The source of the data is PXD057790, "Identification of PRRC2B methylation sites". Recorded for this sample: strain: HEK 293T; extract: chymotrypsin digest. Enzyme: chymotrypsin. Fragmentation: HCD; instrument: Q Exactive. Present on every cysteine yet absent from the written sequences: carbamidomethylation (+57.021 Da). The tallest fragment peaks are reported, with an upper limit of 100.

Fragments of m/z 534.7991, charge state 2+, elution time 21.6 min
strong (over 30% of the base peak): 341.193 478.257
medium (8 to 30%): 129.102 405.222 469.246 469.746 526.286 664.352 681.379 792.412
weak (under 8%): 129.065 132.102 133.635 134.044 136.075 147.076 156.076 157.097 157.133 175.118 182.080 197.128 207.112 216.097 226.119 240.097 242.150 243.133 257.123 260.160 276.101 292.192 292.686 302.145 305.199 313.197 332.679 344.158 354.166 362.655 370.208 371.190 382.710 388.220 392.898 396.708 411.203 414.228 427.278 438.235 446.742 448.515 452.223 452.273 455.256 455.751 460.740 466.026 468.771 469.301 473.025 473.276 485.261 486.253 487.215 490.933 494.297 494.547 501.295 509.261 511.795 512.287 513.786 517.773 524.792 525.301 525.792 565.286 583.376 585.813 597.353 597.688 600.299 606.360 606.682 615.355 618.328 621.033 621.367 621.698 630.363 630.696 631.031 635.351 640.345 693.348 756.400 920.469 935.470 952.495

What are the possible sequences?
VGRRPDQQL 0.99

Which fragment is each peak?
m/z 132.102: y1
m/z 260.160: y2
m/z 388.220: y3
m/z 600.299: y5
m/z 756.400: y6
m/z 485.261: y8^2
m/z 157.097: b2
m/z 313.197: b3
m/z 469.301: b4
m/z 681.379: b6
m/z 341.193: b6^2
m/z 405.222: b7^2
m/z 469.246: b8^2
m/z 242.150: y2-H2O
m/z 243.133: y2-NH3
m/z 370.208: y3-H2O
m/z 371.190: y3-NH3
m/z 952.495: y8-NH3
m/z 452.273: b4-NH3
m/z 664.352: b6-NH3
m/z 332.679: b6-NH3^2
m/z 792.412: b7-NH3
m/z 396.708: b7-NH3^2
m/z 920.469: b8-NH3
m/z 460.740: b8-NH3^2
m/z 129.102: a2
m/z 525.792: precursor-H2O^2
m/z 526.286: precursor-NH3^2
m/z 257.123: internal QQ

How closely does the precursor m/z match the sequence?
The deviation from the calculated m/z of 534.7991 is +0.1 ppm.

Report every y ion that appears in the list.
y1, y2, y3, y5, y6 and y8.

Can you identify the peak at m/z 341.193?
The m/z 341.193 peak is b6^2, meaning the first 6 residues (VGRRPD), charge 2+.

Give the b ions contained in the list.
b2, b3, b4, b6, b7 and b8.